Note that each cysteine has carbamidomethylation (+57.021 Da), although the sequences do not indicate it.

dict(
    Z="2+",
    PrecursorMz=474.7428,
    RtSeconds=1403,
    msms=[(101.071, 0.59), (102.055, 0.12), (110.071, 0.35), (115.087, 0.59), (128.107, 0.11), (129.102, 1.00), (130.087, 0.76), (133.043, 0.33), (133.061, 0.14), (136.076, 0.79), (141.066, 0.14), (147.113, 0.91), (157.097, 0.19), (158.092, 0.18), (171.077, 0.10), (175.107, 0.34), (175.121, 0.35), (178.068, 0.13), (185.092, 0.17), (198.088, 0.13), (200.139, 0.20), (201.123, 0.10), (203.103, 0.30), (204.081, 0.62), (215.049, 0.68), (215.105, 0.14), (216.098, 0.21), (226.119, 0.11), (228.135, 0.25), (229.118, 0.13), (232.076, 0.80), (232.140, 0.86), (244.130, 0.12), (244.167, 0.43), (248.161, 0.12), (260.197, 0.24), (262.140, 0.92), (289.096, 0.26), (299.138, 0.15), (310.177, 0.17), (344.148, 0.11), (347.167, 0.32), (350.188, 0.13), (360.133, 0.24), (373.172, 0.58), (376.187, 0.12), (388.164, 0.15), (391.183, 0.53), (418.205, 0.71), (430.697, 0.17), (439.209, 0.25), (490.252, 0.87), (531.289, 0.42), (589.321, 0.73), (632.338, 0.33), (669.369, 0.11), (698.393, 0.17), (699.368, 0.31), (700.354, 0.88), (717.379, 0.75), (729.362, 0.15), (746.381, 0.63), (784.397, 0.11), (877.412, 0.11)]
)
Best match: TTNTLAN[Deamidated]GR
Confidence: high
Other contenders: none close
Elemental formula: C37H65N13O16
Theoretical neutral mass: 947.4672 Da
Error: +4.0 ppm
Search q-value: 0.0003
Residues the ladder does not order: none
Peak assignments: 158.092: y1-NH3, 175.107: a2, 175.121: y1, 185.092: b2-H2O, 203.103: b2, 232.140: y2, 299.138: b3-H2O, 347.167: y3, 418.205: y4, 531.289: y5, 632.338: y6, 746.381: y7

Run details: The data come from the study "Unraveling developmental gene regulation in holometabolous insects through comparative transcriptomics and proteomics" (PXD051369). Taxon: Bombyx mori. Experimental condition: material: whole animal; time: pupa, day 3 post-pupation; stage: pupa. The digestion used trypsin. The peptide ions were fragmented by HCD; the mass spectrometer was Orbitrap Exploris 480.